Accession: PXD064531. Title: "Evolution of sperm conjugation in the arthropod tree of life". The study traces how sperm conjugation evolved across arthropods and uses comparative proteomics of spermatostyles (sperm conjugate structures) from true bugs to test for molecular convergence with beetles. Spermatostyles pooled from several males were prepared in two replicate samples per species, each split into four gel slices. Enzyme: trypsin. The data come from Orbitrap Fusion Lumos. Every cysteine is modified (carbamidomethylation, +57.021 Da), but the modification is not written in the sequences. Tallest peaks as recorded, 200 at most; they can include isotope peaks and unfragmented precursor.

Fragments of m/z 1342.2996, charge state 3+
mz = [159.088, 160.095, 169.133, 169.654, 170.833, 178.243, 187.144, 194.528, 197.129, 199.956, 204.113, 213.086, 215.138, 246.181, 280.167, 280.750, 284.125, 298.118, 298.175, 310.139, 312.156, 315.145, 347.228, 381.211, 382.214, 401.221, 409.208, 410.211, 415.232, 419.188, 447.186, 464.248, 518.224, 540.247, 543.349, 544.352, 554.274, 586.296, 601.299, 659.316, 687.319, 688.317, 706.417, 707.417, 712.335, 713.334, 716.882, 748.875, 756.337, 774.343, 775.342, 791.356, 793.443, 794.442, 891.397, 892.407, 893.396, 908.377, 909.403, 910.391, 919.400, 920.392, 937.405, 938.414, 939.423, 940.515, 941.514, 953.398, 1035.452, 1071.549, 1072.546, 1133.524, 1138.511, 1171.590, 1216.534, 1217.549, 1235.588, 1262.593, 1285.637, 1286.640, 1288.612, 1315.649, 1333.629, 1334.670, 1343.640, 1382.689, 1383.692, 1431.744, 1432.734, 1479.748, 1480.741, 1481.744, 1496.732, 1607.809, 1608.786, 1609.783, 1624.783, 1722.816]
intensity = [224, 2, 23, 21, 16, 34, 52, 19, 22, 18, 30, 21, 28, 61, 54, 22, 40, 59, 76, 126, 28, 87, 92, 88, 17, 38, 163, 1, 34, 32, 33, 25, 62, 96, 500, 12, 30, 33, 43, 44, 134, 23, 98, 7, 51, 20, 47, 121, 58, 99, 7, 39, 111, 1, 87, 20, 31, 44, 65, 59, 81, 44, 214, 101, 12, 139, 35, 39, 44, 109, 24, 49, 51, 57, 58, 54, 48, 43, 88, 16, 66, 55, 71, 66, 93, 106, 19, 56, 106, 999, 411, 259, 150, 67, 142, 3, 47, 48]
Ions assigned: y2 246.181; y3 347.228; y5 543.349; y6 706.417; y7 793.443; y8 940.515; y9 1071.549; y11 1285.637; y12 1382.689; y13 1479.748; y15 1607.809; b2 215.138; b3 401.221; b5 586.296; b16 1722.816; b2-H2O 197.129; a2 187.144; PD internal 213.086; PVT-H2O internal 280.167; PGE internal 284.125; PVT internal 298.175; PPD internal 310.139; PDV internal 312.156; WQ internal 315.145; PPDV internal 409.208; QGTK internal 415.232; PGEY internal 447.186; PGEYA internal 518.224; PPDVM internal 540.247; PPDVMF internal 687.319; PPDV internal iso1 410.211; y5 iso1 544.352; PPDVMF internal iso1 688.317; y6 iso1 707.417; y7 iso1 794.442; y8 iso1 941.514; y9 iso1 1072.546; y11 iso1 1286.640; y12 iso1 1383.692; y13 iso1 1480.741; y13 iso2 1481.744
Best candidate: TLWQGTKPGEYASM(+15.99)GVWSDGSYGAPPDVMFSYPVTVK
Confidence: 90%
Modified residues: oxidation on M14
Matched intensity: 57%
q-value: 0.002
Observed mass: 4023.877 Da
Stretches of unproven order: T1-L2, Q4-G5, T6-V16, W17-Y22, G23-A24, D27-V28, P33-V34, V36-K37